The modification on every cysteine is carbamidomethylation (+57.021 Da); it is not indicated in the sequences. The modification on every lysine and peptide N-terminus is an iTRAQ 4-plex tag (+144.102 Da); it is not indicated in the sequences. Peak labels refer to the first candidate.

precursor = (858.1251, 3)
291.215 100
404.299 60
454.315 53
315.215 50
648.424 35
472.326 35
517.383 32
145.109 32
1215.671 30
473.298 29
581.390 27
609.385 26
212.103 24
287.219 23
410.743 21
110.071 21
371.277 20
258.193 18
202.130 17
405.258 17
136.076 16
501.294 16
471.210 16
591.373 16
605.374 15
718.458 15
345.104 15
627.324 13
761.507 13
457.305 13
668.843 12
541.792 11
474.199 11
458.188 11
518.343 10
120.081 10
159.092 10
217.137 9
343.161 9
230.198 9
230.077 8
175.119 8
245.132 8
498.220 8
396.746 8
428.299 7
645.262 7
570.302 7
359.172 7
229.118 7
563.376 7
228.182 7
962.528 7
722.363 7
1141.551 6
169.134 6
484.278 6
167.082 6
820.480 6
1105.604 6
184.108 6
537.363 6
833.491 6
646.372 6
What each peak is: 110.071 -> imm H, 120.081 -> imm F, 145.109 -> whole tag, 184.108 -> internal PN-CO, 212.103 -> internal PN, 217.137 -> internal IM-CO, 229.118 -> internal LD, 230.077 -> internal DN, 230.198 -> a1, 245.132 -> internal IM, 258.193 -> b1, 291.215 -> y1, 343.161 -> internal LDN, 345.104 -> internal DND, 359.172 -> internal PNF, 371.277 -> b2, 404.299 -> y2, 410.743 -> b6(2+), 454.315 -> b3-H2O, 458.188 -> internal LDND, 472.326 -> b3, 474.199 -> internal PNFN[Deamidated], 484.278 -> b7(2+), 517.383 -> y3, 541.792 -> b8(2+), 570.302 -> b9(2+), 581.390 -> a4, 591.373 -> b4-H2O, 609.385 -> b4, 627.324 -> b10(2+), 645.262 -> internal PNFN[Deamidated]GN, 648.424 -> y4, 668.843 -> b11-H2O(2+), 761.507 -> y5, 820.480 -> b6, 1105.604 -> y8
Plausible peptides:
* IITHPNFN[Deamidated]GNTLDNDIMLIK, probability 98%
Mods: deamidation on N8 | Theoretical neutral mass: 2571.3610 Da | Precursor error: -2.9 ppm | Explained intensity: 66% | Bonds covered: 15 of 19 | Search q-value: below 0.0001 | Protein's organism: Sus scrofa | Neutral mass: 2571.353 Da | Stretches of unproven order: P5-N6, T11-L12, D13-D15

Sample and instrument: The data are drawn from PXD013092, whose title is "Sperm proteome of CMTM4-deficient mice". Sample: Mus musculus. Sample conditions: material: sperm; itraq mix: Cmtm4 knockout and wild type. Protein cleavage by trypsin. Data acquired on Q Exactive.